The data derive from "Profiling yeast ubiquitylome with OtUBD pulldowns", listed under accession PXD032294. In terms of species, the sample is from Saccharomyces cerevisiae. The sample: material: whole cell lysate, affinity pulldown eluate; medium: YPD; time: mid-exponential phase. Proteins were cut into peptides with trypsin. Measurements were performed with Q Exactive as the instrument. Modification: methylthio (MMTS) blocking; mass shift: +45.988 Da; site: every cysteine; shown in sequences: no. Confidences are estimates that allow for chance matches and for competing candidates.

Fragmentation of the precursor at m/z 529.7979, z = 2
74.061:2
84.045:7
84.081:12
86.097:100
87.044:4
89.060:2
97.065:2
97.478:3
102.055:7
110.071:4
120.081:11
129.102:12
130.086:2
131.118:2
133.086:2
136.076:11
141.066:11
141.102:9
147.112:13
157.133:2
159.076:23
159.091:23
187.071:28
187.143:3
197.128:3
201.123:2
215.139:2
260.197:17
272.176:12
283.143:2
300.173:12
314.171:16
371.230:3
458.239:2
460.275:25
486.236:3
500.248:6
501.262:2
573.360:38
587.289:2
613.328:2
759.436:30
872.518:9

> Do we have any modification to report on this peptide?
No.

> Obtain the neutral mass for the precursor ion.
1057.581 Da, the result of (m/z minus 1.00728) times 2.

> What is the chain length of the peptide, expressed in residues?
The peptide is 9 residues long.

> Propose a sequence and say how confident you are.
GELWIAEIK
Confidence: 0.99

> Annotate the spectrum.
- y1, 147.112
- y2, 260.197
- y4, 460.275
- y5, 573.360
- y6, 759.436
- y7, 872.518
- b2, 187.071
- b4, 486.236
- y1-H2O, 129.102
- y1-NH3, 130.086
- y3-H2O, 371.230
- a2, 159.076
- a4, 458.239
- internal IAE, 314.171
- internal WIAE, 500.248
- Imm-E-H2O, 84.045
- Imm-K-NH3, 84.081
- Imm-L/I, 86.097
- Imm-E, 102.055
- Imm-W, 159.091

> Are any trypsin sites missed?
No, none.

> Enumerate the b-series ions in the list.
b2 and b4.